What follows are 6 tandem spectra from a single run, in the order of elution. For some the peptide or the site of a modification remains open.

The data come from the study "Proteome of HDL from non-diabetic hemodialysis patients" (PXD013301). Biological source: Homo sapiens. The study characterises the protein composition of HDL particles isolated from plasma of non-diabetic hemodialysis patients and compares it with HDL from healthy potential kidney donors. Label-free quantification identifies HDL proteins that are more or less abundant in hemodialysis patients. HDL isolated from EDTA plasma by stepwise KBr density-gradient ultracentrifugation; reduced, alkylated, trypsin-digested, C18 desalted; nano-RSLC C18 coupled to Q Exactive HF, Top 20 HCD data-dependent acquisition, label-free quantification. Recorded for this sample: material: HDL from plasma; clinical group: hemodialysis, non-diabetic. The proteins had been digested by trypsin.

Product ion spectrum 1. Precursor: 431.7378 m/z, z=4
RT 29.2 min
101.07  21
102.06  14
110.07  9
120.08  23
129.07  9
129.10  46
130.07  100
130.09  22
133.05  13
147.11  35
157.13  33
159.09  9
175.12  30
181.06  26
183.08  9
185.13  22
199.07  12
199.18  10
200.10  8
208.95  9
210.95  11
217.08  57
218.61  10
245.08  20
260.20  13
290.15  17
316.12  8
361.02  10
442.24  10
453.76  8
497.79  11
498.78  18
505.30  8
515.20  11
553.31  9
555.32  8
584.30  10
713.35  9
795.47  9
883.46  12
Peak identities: 147.11 is y1, 260.20 is y2, 795.47 is y7, 497.79 is y9^2, 129.10 is y1-H2O, 130.09 is y1-NH3, 453.76 is y8-NH3^2, 553.31 is y10-NH3^2, 584.30 is b4-H2O, 713.35 is b5-NH3, 101.07 is imm. Q, 110.07 is imm. H, 159.09 is imm. W
Proposed peptides:
1) KWWTQAQAHDLVIK (confidence 0.90)
Molecular formula: C81H122N22O20; Bonds covered: 4 of 13; Observed mass: 1722.922 Da

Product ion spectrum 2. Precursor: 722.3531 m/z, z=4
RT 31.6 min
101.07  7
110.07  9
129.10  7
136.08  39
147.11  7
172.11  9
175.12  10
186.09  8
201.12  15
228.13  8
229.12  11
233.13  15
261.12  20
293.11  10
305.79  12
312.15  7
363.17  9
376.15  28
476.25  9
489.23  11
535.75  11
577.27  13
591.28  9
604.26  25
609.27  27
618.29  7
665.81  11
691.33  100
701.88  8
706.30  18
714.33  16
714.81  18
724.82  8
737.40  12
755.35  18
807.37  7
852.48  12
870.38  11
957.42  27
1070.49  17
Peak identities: 147.11 is y1, 852.48 is y7, 701.88 is y13^2, 737.40 is y14^2, 807.37 is b7, 129.10 is y1-H2O, 261.12 is y2-NH3, 101.07 is imm. Q, 110.07 is imm. H, 136.08 is imm. Y
Proposed peptides:
1) LATM[Oxidation]M[Oxidation]VQGQEYEAGGSVIHPLNLHMK (confidence 0.60)
Observed mass: 2885.383 Da

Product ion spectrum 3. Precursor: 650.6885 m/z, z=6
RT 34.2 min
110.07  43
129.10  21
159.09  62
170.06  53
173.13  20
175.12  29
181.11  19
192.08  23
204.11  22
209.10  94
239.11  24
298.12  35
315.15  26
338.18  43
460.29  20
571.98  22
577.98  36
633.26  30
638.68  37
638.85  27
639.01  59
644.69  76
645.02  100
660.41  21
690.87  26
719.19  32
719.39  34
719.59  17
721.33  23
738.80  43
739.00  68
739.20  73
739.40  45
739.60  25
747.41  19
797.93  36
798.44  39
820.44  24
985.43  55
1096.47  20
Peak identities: none made
Proposed peptides: no reliable match
Observed mass: 3898.087 Da

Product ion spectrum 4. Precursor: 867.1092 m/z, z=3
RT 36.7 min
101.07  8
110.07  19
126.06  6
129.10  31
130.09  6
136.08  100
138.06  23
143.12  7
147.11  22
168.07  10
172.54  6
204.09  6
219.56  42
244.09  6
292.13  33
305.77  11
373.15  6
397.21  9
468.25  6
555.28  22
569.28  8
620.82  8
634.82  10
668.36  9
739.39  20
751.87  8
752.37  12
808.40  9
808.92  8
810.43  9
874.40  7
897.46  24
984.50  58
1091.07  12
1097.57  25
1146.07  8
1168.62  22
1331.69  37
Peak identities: 147.11 is y1, 397.21 is y3, 468.25 is y4, 555.28 is y5, 668.36 is y6, 739.39 is y7, 810.43 is y8, 897.46 is y9, 984.50 is y10, 1097.57 is y11, 1168.62 is y12, 1331.69 is y13, 292.13 is b3, 634.82 is b11^2, 751.87 is b13^2, 808.40 is b14^2, 129.10 is y1-H2O, 130.09 is y1-NH3, 1146.07 is y21-NH3^2, 569.28 is b10-H2O^2, 101.07 is a2, 244.09 is internal NE, 110.07 is imm. H, 136.08 is imm. Y, 752.37 is b13^2 iso1
Proposed peptides:
1) GAYQNNEIKHIYAISSAALSASYK (confidence 0.99)
Molecular formula: C116H179N31O37; Bonds covered: 13 of 23; Observed mass: 2598.306 Da

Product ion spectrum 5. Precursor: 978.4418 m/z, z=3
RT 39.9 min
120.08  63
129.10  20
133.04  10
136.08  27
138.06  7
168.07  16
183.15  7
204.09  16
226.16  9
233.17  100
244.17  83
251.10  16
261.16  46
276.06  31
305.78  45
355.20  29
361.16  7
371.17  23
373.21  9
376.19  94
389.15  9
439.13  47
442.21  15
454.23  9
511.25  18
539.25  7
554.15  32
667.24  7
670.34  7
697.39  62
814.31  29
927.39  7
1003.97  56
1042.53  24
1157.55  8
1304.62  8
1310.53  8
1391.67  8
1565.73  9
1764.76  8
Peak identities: 244.17 is y2, 373.21 is y3, 697.39 is y6, 1042.53 is y9, 1157.55 is y10, 1304.62 is y11, 1391.67 is y12, 1565.73 is y14, 1003.97 is y18^2, 261.16 is b2, 376.19 is b3, 539.25 is b4, 814.31 is b6, 927.39 is b7, 129.10 is y1-H2O, 226.16 is y2-H2O, 355.20 is y3-H2O, 233.17 is a2, 276.06 is internal C[Carbamidomethyl]D, 371.17 is internal PLC[Carbamidomethyl], 389.15 is internal C[Carbamidomethyl]DI, 439.13 is internal DYC[Carbamidomethyl], 442.21 is internal PLC[Carbamidomethyl]A, 454.23 is internal PQVE, 554.15 is internal DYC[Carbamidomethyl]D, 120.08 is imm. F, 133.04 is imm. C(cam), 136.08 is imm. Y
Proposed peptides:
1) LFDYC[Carbamidomethyl]DIPLC[Carbamidomethyl]ASSSFDC[Carbamidomethyl]GKPQVEPK (confidence 0.99)
Molecular formula: C128H193N31O42S3; Bonds covered: 13 of 24; Observed mass: 2932.304 Da

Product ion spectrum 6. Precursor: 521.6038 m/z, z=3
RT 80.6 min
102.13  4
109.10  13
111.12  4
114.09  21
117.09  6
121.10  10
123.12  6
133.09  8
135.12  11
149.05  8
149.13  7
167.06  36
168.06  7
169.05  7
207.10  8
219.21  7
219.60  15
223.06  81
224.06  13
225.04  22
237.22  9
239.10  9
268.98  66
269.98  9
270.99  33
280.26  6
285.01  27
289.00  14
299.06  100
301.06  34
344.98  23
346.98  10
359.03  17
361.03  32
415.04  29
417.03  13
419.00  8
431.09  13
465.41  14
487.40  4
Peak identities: none made
Proposed peptides: unknown
Observed mass: 1561.790 Da